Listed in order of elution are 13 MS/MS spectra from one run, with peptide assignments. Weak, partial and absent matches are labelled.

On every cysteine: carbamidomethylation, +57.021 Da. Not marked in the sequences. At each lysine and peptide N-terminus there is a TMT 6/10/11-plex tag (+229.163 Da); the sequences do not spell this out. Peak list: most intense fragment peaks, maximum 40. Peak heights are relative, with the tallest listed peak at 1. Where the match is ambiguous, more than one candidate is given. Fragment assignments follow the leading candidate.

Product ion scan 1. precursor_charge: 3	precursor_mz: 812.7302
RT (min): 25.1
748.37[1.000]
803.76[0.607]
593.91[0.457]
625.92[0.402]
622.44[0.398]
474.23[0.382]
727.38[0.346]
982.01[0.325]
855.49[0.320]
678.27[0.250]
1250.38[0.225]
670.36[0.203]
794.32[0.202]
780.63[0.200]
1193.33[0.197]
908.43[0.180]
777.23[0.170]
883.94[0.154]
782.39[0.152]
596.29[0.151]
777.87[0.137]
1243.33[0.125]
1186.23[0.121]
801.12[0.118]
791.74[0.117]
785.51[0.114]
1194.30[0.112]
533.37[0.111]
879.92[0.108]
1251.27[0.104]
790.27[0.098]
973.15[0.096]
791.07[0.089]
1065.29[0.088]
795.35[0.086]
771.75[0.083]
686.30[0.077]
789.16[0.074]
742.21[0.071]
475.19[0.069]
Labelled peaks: 474.23 -> y4+; 678.27 -> y6+; 1186.23 -> y11+; 593.91 -> y11++; 1243.33 -> y12+; 622.44 -> y12++; 686.30 -> y13++; 855.49 -> y17++; 883.94 -> y18++; 670.36 -> b6+; 727.38 -> b7+; 1065.29 -> b11+; 533.37 -> b11++; 1193.33 -> b12+; 1250.38 -> b13+; 625.92 -> b13++; 879.92 -> b18++; 908.43 -> b19++; 982.01 -> b20++; 789.16 -> y7-NH3+; 742.21 -> y15-NH3++; 973.15 -> b20-H2O++; 475.19 -> y4+ isotope; 1194.30 -> b12+ isotope; 1251.27 -> b13+ isotope
Likeliest peptide: GASGPAGPP(ox)GAQGPP(ox)GLQGM(ox)P(ox)GER
Confidence: very weak

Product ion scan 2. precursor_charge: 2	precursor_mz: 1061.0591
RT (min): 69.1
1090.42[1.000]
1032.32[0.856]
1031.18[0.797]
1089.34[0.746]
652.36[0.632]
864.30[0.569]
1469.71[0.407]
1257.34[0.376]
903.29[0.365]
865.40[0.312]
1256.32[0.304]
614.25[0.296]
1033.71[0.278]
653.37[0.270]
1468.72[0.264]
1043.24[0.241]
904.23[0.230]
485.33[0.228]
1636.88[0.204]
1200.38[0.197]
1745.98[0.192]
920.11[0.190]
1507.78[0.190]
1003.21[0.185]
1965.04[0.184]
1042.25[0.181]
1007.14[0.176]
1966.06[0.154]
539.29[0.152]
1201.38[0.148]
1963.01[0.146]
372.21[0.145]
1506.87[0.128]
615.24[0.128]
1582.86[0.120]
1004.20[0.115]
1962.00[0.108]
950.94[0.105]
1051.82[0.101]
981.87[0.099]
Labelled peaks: 539.29 -> y2+; 652.36 -> y3+; 864.30 -> y5+; 1090.42 -> y7+; 1507.78 -> y10+; 1636.88 -> y11+; 372.21 -> b2+; 485.33 -> b3+; 614.25 -> b4+; 903.29 -> b6+; 1031.18 -> b7+; 1257.34 -> b9+; 1469.71 -> b11+; 1582.86 -> b12+; 1745.98 -> b13+; 1051.82 -> prec-H2O++; 615.24 -> b4+ isotope; 653.37 -> y3+ isotope; 865.40 -> y5+ isotope; 904.23 -> b6+ isotope
Likeliest peptide: AAIECEQPQ(deam)PDLYK
Confidence: weak
Alternatives: AAIECEQ(deam)PQPDLYK [very weak]; AAIECEQPQPDLYK picked at isotope +1 [very weak]
Either deamidation, or the instrument picked a heavier isotope.

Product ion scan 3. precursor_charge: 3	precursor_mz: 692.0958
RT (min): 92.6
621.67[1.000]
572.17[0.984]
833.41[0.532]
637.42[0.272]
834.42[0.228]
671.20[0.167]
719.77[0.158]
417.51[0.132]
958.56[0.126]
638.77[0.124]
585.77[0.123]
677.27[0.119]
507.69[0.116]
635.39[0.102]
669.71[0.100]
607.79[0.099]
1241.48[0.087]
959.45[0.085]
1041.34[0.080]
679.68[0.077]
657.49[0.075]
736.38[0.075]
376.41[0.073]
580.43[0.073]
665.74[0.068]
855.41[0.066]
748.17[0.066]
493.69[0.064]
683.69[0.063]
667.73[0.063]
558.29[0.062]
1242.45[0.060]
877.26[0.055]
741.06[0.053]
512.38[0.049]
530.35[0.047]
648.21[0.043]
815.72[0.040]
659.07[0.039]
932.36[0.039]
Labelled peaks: 376.41 -> y1+; 580.43 -> y3+; 637.42 -> y4+; 736.38 -> y5+; 833.41 -> y6+; 417.51 -> y6++; 932.36 -> y7+; 507.69 -> b5++; 572.17 -> b6++; 621.67 -> b7++; 669.71 -> b8++; 719.77 -> b9++; 748.17 -> b10++; 671.20 -> y11-H2O++ or y11-NH3++; 834.42 -> y6+ isotope
Likeliest peptide: EKTPVEVPVGGFK
Confidence: strong

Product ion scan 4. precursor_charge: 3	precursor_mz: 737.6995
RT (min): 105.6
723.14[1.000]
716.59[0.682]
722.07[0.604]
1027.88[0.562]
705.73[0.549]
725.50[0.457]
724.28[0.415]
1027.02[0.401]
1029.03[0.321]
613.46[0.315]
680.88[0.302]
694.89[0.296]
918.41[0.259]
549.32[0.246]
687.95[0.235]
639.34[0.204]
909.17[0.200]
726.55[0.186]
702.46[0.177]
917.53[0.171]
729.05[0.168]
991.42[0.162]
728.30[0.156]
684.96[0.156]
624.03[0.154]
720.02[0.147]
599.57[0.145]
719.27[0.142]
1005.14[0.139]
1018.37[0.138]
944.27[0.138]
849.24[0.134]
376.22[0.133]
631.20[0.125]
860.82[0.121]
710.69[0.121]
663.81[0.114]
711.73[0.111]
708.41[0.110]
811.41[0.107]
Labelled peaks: 811.41 -> y14++; 860.82 -> y15++; 613.46 -> b9++; 694.89 -> b10++; 909.17 -> b14-H2O++ or y16-H2O++
Likeliest peptide: FNVTGTPEQYVPYSTTR plus a sodium ion in place of a proton (+21.982 Da), site not determined
Confidence: weak

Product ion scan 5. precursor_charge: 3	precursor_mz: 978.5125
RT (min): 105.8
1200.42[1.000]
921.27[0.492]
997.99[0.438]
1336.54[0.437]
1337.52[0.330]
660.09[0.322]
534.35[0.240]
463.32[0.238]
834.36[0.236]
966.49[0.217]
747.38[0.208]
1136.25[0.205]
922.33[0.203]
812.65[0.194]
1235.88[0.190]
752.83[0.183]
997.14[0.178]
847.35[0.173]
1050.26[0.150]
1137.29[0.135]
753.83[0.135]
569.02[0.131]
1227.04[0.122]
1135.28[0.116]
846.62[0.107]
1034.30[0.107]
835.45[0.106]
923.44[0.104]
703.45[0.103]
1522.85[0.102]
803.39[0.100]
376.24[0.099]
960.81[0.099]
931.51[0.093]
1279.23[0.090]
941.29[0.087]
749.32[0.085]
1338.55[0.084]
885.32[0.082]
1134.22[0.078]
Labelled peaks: 376.24 -> y1+; 463.32 -> y2+; 534.35 -> y3+; 747.38 -> y5+; 834.36 -> y6+; 921.27 -> y7+; 1034.30 -> y8+; 749.32 -> b5+; 1136.25 -> b9+; 1336.54 -> b11+; 1522.85 -> b13+; 812.65 -> b14++; 1050.26 -> b19++; 1200.42 -> b22++; 1235.88 -> b23++; 1279.23 -> b24++; 703.45 -> b12-H2O++; 752.83 -> b13-H2O++; 803.39 -> b14-H2O++; 997.99 -> b18-H2O++ or b18-NH3++; 835.45 -> y6+ isotope; 922.33 -> y7+ isotope; 1137.29 -> b9+ isotope; 1337.52 -> b11+ isotope
Likeliest peptide: M(ox)SGDLSSNVTVSVTSSTISSNVASK picked at isotope +1
Confidence: strong

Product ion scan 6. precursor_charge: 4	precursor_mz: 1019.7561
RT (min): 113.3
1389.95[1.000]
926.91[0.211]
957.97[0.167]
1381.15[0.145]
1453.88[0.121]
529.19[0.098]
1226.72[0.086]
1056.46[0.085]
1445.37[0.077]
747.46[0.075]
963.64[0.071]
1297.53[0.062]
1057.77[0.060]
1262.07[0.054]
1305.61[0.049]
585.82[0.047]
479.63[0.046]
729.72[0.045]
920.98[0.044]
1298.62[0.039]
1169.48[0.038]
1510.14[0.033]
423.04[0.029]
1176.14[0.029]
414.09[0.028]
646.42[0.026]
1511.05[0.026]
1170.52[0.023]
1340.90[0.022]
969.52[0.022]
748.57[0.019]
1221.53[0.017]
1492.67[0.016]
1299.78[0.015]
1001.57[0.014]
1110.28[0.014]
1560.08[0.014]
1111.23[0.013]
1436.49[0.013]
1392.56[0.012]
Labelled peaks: 1297.53 -> y20++; 646.42 -> b4+; 963.64 -> b7+; 920.98 -> b16++
Likeliest peptide: EATDSETN(deam)SEVSVSSSYLEPLDLTHIHFNQHK picked at isotope +2
Confidence: very weak
Alternatives: EATDSETNSEVSVSSSYLEPLDLTHIHFN(deam)QHK picked at isotope +2 [very weak]; EATDSETNSEVSVSSSYLEPLDLTHIHFNQHK picked at isotope +3 [very weak]
Either deamidation, or the instrument picked a heavier isotope.

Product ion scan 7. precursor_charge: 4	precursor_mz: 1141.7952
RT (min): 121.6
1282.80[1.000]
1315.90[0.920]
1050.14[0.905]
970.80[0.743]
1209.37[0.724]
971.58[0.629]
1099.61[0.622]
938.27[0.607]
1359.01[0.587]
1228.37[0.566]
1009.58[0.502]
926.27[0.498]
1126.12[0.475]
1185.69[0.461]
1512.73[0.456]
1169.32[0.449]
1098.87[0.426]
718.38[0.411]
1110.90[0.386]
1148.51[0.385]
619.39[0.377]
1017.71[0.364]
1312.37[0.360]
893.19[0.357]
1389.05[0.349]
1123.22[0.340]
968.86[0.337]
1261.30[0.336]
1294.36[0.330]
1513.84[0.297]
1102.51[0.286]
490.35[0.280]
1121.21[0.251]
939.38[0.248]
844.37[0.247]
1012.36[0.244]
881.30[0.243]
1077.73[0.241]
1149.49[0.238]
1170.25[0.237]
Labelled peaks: 490.35 -> y3+; 619.39 -> y4+; 718.38 -> y5+; 881.30 -> y6+; 938.27 -> y7+; 1009.58 -> y8+; 1169.32 -> y9+; 1017.71 -> y16++; 1312.37 -> y21++; 1512.73 -> b10+; 1148.51 -> b15++; 844.37 -> b17+++; 893.19 -> b18+++; 1389.05 -> b19++; 926.27 -> b19+++; 968.86 -> b20+++; 1185.69 -> b25+++; 1209.37 -> b26+++; 1228.37 -> b27+++; 1282.80 -> b28+++; 939.38 -> y7+ isotope; 1170.25 -> y9+ isotope; 1513.84 -> b10+ isotope
Likeliest peptide: ETCNCLYNIDAKPEEPHFVQEDM(ox)VCAGYVEGGK picked at isotope +1
Confidence: moderate
Alternatives: ETCNCLYNIDAKPEEP(ox)HFVQEDMVCAGYVEGGK picked at isotope +1 [very weak]
These differ only in where the modification sits.

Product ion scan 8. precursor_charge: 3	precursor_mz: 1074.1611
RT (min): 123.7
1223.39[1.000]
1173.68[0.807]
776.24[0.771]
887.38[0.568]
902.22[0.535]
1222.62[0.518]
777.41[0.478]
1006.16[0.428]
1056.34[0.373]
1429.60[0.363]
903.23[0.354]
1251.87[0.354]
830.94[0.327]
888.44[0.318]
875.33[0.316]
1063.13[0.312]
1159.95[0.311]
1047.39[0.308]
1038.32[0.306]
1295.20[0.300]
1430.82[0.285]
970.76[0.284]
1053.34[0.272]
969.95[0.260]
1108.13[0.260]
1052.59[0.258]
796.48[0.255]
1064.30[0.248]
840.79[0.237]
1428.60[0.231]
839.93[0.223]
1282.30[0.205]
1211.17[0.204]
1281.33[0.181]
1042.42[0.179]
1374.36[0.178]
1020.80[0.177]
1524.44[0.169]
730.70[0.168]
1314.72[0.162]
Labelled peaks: 776.24 -> y8+; 875.33 -> y9+; 1006.16 -> y10+; 1063.13 -> y11+; 1281.33 -> y13+; 1428.60 -> y14+; 1159.95 -> y22++; 902.22 -> b6+; 796.48 -> b12++; 839.93 -> b13++; 969.95 -> b15++; 1222.62 -> b20++; 1524.44 -> y15-NH3+; 887.38 -> b14-H2O++; 777.41 -> y8+ isotope; 903.23 -> b6+ isotope; 1064.30 -> y11+ isotope
Likeliest peptide: FSHDADPEVSYNSIFAM(ox)GMVGSGTNNAR picked at isotope +1
Confidence: weak
Alternatives: FSHDADPEVSYNSIFAM(ox)GMVGSGTN(deam)NAR [very weak]

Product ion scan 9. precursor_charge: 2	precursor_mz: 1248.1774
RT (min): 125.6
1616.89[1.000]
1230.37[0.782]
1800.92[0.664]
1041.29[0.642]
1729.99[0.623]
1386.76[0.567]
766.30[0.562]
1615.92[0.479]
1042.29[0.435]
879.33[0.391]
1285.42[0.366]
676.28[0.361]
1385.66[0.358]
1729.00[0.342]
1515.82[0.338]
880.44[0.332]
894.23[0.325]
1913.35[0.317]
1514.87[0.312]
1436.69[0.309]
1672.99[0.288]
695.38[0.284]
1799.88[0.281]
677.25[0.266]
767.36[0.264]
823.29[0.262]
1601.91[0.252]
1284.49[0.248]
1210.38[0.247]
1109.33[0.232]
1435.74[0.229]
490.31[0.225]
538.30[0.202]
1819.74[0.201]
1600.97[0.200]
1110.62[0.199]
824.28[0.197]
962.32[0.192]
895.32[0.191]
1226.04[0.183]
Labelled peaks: 490.31 -> y2+; 676.28 -> y4+; 823.29 -> y5+; 894.23 -> y6+; 1041.29 -> y7+; 1284.49 -> y10+; 1385.66 -> y11+; 1514.87 -> y12+; 1615.92 -> y13+; 1729.00 -> y14+; 1799.88 -> y15+; 695.38 -> b4+; 766.30 -> b5+; 879.33 -> b6+; 1109.33 -> b8+; 1600.97 -> b13+; 962.32 -> b7-H2O+; 1435.74 -> b12-H2O+; 1436.69 -> b12-NH3+; 1800.92 -> b15-H2O+; 1210.38 -> b9+ or y9-NH3+; 767.36 -> b5+ isotope; 895.32 -> y6+ isotope; 1042.29 -> y7+ isotope; 1515.82 -> y12+ isotope
Likeliest peptide: NHTLALTETGSVFAFGENK picked at isotope +1
Confidence: very strong

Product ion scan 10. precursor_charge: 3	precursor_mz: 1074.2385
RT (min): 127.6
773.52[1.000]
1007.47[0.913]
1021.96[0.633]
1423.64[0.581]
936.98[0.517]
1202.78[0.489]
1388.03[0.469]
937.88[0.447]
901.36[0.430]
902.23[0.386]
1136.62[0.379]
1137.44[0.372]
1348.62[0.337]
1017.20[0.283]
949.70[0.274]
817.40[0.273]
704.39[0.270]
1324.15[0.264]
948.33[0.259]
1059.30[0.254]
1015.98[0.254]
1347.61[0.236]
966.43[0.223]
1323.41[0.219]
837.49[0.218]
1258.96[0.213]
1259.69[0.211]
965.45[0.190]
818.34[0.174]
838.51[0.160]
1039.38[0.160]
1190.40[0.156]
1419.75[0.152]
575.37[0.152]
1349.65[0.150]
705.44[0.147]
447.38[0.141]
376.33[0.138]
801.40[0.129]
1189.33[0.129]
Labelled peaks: 376.33 -> y1+; 447.38 -> y2+; 575.37 -> y3+; 704.39 -> y4+; 817.40 -> y5+; 948.33 -> y6+; 1190.40 -> y8+; 1348.62 -> y10+; 1419.75 -> y11+; 1017.20 -> y16++; 801.40 -> b3+; 837.49 -> b10++; 901.36 -> b11++; 936.98 -> b12++; 965.45 -> b13++; 1015.98 -> b14++; 1202.78 -> b17++; 1324.15 -> b19++; 1388.03 -> b20++; 1423.64 -> b21++; 773.52 -> a3+; 1258.96 -> b18++ or y20-H2O++; 705.44 -> y4+ isotope; 818.34 -> y5+ isotope; 1349.65 -> y10+ isotope
Likeliest peptide: VKDQEEELDEQAGTIQ(deam)MLEQAK
Confidence: weak
Alternatives: VKDQEEELDEQAGTIQMLEQAK picked at isotope +1 [very weak]

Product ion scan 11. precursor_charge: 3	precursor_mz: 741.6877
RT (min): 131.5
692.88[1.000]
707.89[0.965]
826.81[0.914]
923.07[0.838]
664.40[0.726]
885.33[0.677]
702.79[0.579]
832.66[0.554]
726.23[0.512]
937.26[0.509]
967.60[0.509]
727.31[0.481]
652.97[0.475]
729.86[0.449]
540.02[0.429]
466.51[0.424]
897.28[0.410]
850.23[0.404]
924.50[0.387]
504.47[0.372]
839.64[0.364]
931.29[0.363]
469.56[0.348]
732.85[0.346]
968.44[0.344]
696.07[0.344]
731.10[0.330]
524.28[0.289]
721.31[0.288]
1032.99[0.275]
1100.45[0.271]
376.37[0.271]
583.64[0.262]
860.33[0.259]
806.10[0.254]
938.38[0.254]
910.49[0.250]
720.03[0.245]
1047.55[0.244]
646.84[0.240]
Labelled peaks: none made
Likeliest peptide: not identified

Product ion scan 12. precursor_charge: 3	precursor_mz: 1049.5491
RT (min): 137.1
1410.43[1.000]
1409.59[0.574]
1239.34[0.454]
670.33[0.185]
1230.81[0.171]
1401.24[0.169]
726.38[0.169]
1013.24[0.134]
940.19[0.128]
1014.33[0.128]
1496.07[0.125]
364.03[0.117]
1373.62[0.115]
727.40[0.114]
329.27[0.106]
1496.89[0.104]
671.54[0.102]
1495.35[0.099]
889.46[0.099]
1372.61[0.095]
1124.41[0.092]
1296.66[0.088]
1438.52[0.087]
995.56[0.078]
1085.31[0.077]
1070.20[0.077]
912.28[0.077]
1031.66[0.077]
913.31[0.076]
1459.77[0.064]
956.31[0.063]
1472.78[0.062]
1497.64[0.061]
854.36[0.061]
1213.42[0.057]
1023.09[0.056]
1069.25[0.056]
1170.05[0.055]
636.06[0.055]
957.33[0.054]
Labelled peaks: 726.38 -> y4+; 1373.62 -> y10+; 1472.78 -> y11+; 854.36 -> y13++; 889.46 -> y14++; 1124.41 -> y20++; 1239.34 -> y22++; 1296.66 -> y23++; 1409.59 -> y25++; 940.19 -> y25+++; 329.27 -> b1+; 670.33 -> b4+; 956.31 -> b7+; 1438.52 -> b24++; 995.56 -> y7-H2O+; 1023.09 -> b18-H2O++
Likeliest peptide: VPEDQTGLSGGVASFVCQ(deam)ATGEPKPR
Confidence: weak
Alternatives: VPEDQTGLSGGVASFVCQATGEPKPR picked at isotope +1 [very weak]
Either deamidation, or the instrument picked a heavier isotope.

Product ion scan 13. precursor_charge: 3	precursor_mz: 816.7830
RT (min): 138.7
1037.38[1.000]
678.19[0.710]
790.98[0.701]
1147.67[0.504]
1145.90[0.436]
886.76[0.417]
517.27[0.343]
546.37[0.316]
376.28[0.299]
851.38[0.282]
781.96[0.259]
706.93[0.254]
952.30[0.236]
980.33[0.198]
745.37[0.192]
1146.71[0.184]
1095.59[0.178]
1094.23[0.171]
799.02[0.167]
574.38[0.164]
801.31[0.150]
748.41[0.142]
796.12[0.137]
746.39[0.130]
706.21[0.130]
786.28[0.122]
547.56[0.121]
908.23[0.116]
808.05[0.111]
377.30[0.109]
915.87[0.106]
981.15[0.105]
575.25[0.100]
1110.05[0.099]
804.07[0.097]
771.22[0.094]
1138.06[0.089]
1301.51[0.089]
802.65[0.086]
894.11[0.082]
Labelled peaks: 376.28 -> y1+; 517.27 -> y5++; 1147.67 -> y6+; 574.38 -> y6++; 851.38 -> y10++; 915.87 -> y11++; 980.33 -> y12++; 1301.51 -> b8+; 1037.38 -> b13++
Likeliest peptide: FLQEFYQ(deam)DDELGKK
Confidence: weak
Alternatives: FLQ(deam)EFYQDDELGKK [weak]
These differ only in where the modification sits.

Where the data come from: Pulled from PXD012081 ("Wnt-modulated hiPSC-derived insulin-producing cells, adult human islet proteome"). The material is from Homo sapiens. Recorded for this sample: run type: fraction series; material: hiPSC-derived pancreatic endocrine cells and adult pancreatic islets (mixed in TMT pool); extract: basic pH reversed-phase peptide fraction. Enzyme: trypsin. Mass spectrometer Orbitrap Fusion, fragmentation CID. Fragment m/z values are accurate only to about 0.5.